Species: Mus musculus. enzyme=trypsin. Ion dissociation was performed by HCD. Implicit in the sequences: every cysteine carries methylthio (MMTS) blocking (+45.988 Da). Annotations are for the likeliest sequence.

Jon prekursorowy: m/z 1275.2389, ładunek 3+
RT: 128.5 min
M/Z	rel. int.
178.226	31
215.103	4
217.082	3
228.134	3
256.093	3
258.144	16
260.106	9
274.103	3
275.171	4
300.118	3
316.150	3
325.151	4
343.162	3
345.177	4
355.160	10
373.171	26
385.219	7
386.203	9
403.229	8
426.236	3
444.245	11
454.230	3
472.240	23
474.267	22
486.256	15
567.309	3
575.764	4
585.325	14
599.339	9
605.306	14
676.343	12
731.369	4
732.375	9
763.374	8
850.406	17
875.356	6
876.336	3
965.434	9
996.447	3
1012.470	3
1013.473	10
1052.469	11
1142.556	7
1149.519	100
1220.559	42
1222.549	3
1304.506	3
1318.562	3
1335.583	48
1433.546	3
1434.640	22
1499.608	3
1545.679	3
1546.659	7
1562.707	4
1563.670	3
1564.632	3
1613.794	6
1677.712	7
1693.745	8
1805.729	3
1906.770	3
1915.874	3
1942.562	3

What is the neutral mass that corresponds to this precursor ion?
3822.695 Da, i.e. (m/z − 1.00728) × 3.

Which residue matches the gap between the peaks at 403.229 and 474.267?
Spacing 71.038 -> alanine (A), residue mass 71.037.

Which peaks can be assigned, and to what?
y2 +QK = 275.171; y3 +Q = 403.229; y4 +A = 474.267; y5 +M = 605.306; y6 +A = 676.343; y7 +S = 763.374; y8 +S = 850.406; y9 +D = 965.434; y10 +S = 1052.469; y11 +P = 1149.519; y12 +A = 1220.559; y13 +D = 1335.583; y14 +V = 1434.640; y15 +Q = 1562.707; y16 +M = 1693.745; b2 +VD = 215.103; b3 +T = 316.150; b4 +G = 373.171; b5 +V = 472.240; b6 +I = 585.325; b11 = 1142.556; b15 = 1613.794; y2-NH3 = 258.144; y3-H2O = 385.219; y3-NH3 = 386.203; y13-NH3 = 1318.562; y15-NH3 = 1545.679; b4-H2O = 355.160; b5-H2O = 454.230; b6-H2O = 567.309; a4 = 345.177; a5 = 444.245; int(DT) = 217.082; int(QV) = 228.134; int(DTG-H2O) = 256.093; int(MQ) = 260.106; int(DTG) = 274.103; int(PSD) = 300.118; int(QVD) = 343.162; int(ELKD) = 486.256

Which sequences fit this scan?
* VDTGVILEEGELKDDGEDSEMQVDAPSDSSAMAQQK 99%

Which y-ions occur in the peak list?
y2, y3, y4, y5, y6, y7, y8, y9, y10, y11, y12, y13, y14, y15 and y16.